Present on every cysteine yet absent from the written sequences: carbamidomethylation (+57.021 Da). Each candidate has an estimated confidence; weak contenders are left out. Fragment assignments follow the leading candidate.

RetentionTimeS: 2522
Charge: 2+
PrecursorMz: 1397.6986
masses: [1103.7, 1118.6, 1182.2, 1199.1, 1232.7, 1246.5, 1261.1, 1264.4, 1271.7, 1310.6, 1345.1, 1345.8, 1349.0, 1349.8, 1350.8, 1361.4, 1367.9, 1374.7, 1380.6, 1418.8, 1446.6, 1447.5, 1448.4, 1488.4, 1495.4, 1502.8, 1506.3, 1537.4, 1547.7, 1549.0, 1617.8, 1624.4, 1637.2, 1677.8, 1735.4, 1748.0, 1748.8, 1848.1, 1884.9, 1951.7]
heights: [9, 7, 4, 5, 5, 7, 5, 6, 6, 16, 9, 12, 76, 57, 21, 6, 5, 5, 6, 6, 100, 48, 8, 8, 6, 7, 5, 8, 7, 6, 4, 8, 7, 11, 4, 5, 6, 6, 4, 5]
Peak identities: 1345.1 [y26-H2O++], 1118.6 [y10], 1547.7 [y15], 1246.5 [y12], 1549.0 [b15], 1748.8 [y17 iso1], 1418.8 [y14], 1748.0 [y17]
Best candidate: SIYLDSIVGVEAETAGAGIDDSEITIR, probability 60% / anything else, probability 40%

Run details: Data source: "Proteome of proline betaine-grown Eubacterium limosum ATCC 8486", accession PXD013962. Sample from Eubacterium limosum. Sample details: strain: ATCC 8486; material: cells; medium: defined medium with 50 mM proline betaine; treatment: growth substrate proline betaine. Proteins were subjected to digestion with trypsin. Spectrometer: Orbitrap Fusion. Fragment masses are of low resolution, good to about 0.5 m/z.